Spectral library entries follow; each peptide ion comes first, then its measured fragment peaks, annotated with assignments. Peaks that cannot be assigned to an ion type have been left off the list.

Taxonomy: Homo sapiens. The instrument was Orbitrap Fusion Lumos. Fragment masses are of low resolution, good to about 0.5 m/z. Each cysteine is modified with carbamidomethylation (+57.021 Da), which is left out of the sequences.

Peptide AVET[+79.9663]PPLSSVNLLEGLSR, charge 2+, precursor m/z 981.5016
143.12 0.23 [a2]
171.13 0.22 [b2]
175.15 0.13 [y1]
244.19 0.11 [y2-H2O]
262.29 0.12 [y2]
282.19 0.09 [b3-H2O]
300.08 0.10 [b3]
383.29 0.19 [b4-H3PO4]
432.37 0.23 [y4]
480.26 0.16 [b5-H3PO4]
561.25 0.21 [y5]
674.31 0.18 [y6]
690.34 0.11 [b7-H3PO4]
741.40 1.00 [y14 2+]
777.42 0.08 [b8-H3PO4]
787.55 0.09 [y7]
847.42 0.18 [a8]
883.57 0.11 [y8-H2O]
901.46 0.21 [y8]
932.53 0.47 [p-H3PO4 2+]
1000.64 0.18 [y9]
1087.75 0.42 [y10]
1174.70 0.46 [y11]
1190.76 0.08 [b12-H3PO4]
1384.93 0.56 [y13]
1482.04 0.25 [y14]
ID confidence: confident